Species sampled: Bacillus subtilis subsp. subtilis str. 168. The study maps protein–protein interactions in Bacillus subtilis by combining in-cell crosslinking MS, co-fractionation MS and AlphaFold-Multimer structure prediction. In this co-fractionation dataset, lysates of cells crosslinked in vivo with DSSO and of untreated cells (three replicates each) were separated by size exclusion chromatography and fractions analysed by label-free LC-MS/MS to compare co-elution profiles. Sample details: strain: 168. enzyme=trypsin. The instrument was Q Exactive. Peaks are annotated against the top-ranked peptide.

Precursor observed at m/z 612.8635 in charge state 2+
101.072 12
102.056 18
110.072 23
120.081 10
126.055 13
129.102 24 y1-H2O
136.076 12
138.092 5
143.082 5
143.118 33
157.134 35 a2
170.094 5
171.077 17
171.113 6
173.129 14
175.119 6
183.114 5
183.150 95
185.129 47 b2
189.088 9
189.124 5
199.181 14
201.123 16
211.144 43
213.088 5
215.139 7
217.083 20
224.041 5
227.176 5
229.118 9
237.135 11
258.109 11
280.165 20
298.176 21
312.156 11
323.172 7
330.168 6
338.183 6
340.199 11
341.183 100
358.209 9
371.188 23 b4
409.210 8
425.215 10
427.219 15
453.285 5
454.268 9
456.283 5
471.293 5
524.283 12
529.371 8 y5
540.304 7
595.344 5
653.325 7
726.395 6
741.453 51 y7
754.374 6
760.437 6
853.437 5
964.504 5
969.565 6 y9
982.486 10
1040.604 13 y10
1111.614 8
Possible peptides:
  LAADIPN[+0.9840]VVAIK, probability 98%
Mods: deamidation on N7
Calculated mass: 1223.7125 Da
Explained intensity: 21%
Bond coverage: 5 of 11
Organism: Bacillus subtilis
Measured neutral mass: 1223.712 Da
Order not shown by the fragments: L1-A2, P6-N7, V8-K12